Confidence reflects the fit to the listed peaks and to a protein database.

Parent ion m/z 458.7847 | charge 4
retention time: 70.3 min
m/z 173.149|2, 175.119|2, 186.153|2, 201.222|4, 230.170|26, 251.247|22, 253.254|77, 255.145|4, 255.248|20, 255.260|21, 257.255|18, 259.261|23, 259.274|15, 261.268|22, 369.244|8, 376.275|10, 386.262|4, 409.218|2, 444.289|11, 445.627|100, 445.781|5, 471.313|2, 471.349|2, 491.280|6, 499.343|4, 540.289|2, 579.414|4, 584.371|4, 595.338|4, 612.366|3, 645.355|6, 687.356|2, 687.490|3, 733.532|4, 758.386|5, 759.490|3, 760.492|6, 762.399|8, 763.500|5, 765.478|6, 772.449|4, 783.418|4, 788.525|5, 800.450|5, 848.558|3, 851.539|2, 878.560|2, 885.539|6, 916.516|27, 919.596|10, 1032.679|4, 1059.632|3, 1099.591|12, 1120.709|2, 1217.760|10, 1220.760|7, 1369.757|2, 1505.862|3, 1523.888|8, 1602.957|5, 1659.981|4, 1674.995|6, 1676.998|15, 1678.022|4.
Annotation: {"y_1 +K(tmt)": 376.275, "y_2 +K(tmt)": 733.532, "y_3 +D": 848.558, "y_4 +A": 919.596, "y_5 +L": 1032.679, "y_7 +TS": 1220.760, "b_3 +(tmt)-RPE": 612.366, "b_5 +TS": 800.450, "b_8 +LAD": 1099.591, "b_3-NH3": 595.338, "b_5-NH3": 783.418, "a_3": 584.371, "a_5": 772.449, "whole tag": 230.170}
First choice: (tmt)-RPETSLADK(tmt)K(tmt)
Match probability: 90%
Explained intensity: 16%; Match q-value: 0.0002

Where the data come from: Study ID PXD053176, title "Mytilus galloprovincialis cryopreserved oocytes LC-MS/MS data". The sample was taken from Mytilus galloprovincialis. Sample conditions: material: oocytes; multiplexed conditions: seawater control, DMSO 1.5 M, ethylene glycol 1.5 M, each cryoprotectant with flash freezing or monitored slow freezing; fraction: 5. Protease used: trypsin. MS/MS acquired on LTQ Orbitrap Elite.